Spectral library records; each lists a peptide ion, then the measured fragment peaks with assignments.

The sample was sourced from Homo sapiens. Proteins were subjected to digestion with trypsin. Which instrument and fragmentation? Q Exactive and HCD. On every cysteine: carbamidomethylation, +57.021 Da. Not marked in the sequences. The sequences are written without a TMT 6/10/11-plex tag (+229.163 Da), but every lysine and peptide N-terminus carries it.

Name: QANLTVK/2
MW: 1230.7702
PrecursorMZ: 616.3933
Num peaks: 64
120.081 2
136.076 4
139.050 2
158.092 2
173.150 7
175.119 11
175.156 9
188.160 8
229.167 2
230.170 100 tag ion
247.197 3
248.181 22
330.234 23 a1
331.254 2
354.213 3
358.229 52 b1
362.220 3
375.236 3
376.276 57 y1
394.719 2
401.270 9 a2
419.735 3
429.266 23 b2
442.729 2
443.229 3
443.732 6
446.294 3
451.734 2
452.734 6
473.330 2
475.344 27 y2
515.314 9 a3
543.309 40 b3
576.393 31 y3
583.854 3
607.881 19 prec-NH3++
628.397 9 a4
644.341 3
656.391 22 b4
689.474 12 y4
713.411 4
739.430 8 b5-H2O
757.443 26 b5
800.391 2
803.521 14 y5
838.501 2 b6-H2O
842.033 2
845.970 2
846.478 3
853.430 6
856.506 14 b6
858.440 3
874.559 24 y6
985.595 3
1002.616 13
1056.628 3
1057.629 6
1058.632 7
1062.509 2
1070.139 2
1073.655 18
1074.654 30
1075.546 3
1075.653 42
Estimated confidence: 99%

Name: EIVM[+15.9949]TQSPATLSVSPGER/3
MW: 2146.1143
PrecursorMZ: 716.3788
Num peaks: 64
141.102 11 int PA-CO
169.097 19 int PA
175.119 19 y1
185.092 8 int SP
187.144 7
199.072 6
226.118 5
230.113 6 int TQ
230.170 27 tag ion
231.079 7
238.119 5 int SPA-H2O
248.180 8
252.134 25 int PAT-H2O
256.129 7 int SPA
270.144 22 int PAT
284.124 6 int PGE
331.218 7 a1
339.166 7
359.213 30 b1
359.705 10
369.224 6
376.276 11
377.736 8
398.203 5
401.222 7
409.735 12
433.252 6
441.210 21 y4-NH3
444.302 14 a2
452.250 5
458.236 27 y4
472.297 62 b2
508.770 3 y10++
509.264 3
528.240 9 y5-NH3
543.368 14 a3
545.268 41 y5
570.364 6
571.365 100 b3
644.336 22 y6
654.402 19 b4-CH4SO
672.412 3
718.401 38 b4
731.368 73 y7
737.438 6
755.450 7 b5-CH4SO
772.475 8
791.448 3 a5
819.450 17 b5
844.452 29 y8
883.506 10 b6-CH4SO
929.497 5 b6-H2O
945.499 28 y9
947.506 17 b6
952.531 5
970.542 9 b7-CH4SO
998.524 3 y10-H2O
1006.545 7 a7
1016.532 22 y10
1034.538 25 b7
1095.580 7 y11-H2O
1113.588 54 y11
1182.617 3 y12-H2O
1200.621 24 y12
Estimated confidence: 99%

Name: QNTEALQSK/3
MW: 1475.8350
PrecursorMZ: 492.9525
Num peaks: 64
136.076 3
143.118 37
157.133 8 int AL-CO
171.077 5
173.149 3
175.119 6
185.128 4 int AL
188.160 3
199.072 4
211.181 3
213.087 2
230.170 52 tag ion
232.157 4 y2++
247.197 3
248.181 17
255.647 5
256.139 3
256.202 15
264.160 7
269.645 6
273.165 5
278.158 29
278.669 3
287.163 5
287.181 16 y3-H2O++
310.179 3
323.234 6
330.234 5 a1
342.679 16
343.171 5
358.229 26 b1
376.276 58 y1
444.277 3 a2
445.298 4 y2-H2O
462.304 4
463.308 100 y2
472.271 27 b2
472.327 3
473.328 45
523.346 3
529.293 7
545.324 10 a3
555.308 12 b3-H2O
556.325 4
573.319 29 b3
573.357 7 y3-H2O
574.340 31 y3-NH3
588.281 3
591.366 47 y3
602.300 3
658.336 3
674.367 26 a4
684.350 6 b4-H2O
685.334 4 b4-NH3
701.355 4
702.360 92 b4
704.452 8 y4
716.339 4
745.405 15 a5
755.386 3 b5-H2O
772.395 4
773.399 71 b5
775.489 4 y5
886.479 6 b6
Estimated confidence: 99%

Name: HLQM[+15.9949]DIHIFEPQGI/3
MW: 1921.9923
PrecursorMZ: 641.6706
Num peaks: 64
120.081 41 Imm-F
132.102 23 y1
136.076 11
143.118 42
158.092 6
159.092 6
166.061 6
173.149 6
175.119 19
181.097 6
189.123 23 y2
209.092 10
223.155 15
226.119 20
227.102 6
230.170 69 tag ion
233.165 6
248.181 78
251.150 23
283.140 9 int PQG
304.689 8 b3++
339.234 5 a1
364.234 5 int IHI
364.865 7
365.238 10
367.229 31 b1
369.691 6 b4-NH3++
370.192 6
374.197 9
376.276 49
378.208 9 b4++
397.209 13 y4-NH3
403.721 17
419.725 5
427.207 5 b5-NH3++
435.720 61 b5++
473.327 6
478.265 21
480.313 19 b2
489.360 20
492.262 14 b6++
514.796 18
528.793 36
533.251 7
546.795 43
560.792 100 b7++
571.340 5
585.334 14
597.282 8
603.337 8
608.373 12 b3
617.334 15 b8++
658.868 7
723.389 9
755.392 8
775.364 10
806.436 55 b5-CH4SO
870.434 47 b5
891.524 8
919.520 39 b6-CH4SO
955.523 9 a6
983.518 60 b6
1056.578 7 b7-CH4SO
1120.580 6 b7
Estimated confidence: 99%

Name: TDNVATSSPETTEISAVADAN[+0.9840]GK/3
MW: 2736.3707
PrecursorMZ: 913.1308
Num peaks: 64
185.092 16 int SP
199.108 7 int PE-CO
227.103 28 int PE
230.170 29 tag ion
231.098 7 int ET
310.140 26 int PET-H2O
314.134 9 int SPE
328.151 17 int PET
343.177 10
365.699 7
376.276 22 y1
385.721 7
393.177 20
399.719 13
411.187 12
416.224 13
433.297 100 y2
435.238 9
441.730 12
446.245 14 b2
476.757 8
477.258 9
485.246 9
494.252 10
505.267 13
505.320 7
505.768 16
514.273 9
540.230 7
548.324 30 y3
558.240 8 int PETTE
560.288 17 b3
619.361 51 y4
631.361 13 a4
659.357 34 b4
685.347 12
699.342 10
708.346 13
730.393 50 b5
734.389 44 y5
747.422 9
763.862 10
787.415 8 y6-H2O
798.432 9
805.426 61 y6
813.431 8 b6-H2O
831.441 38 b6
900.461 17 b7-H2O
904.494 32 y7
918.471 28 b7
969.483 9
974.546 10
975.537 21 y8
977.510 12 a8
987.495 44 b8-H2O
1005.505 91 b8
1027.534 9
1062.563 28 y9
1162.613 7
1163.610 8
1175.648 9 y10
1231.600 20 b10
1332.649 7 b11
1562.733 8 b13
Estimated confidence: 99%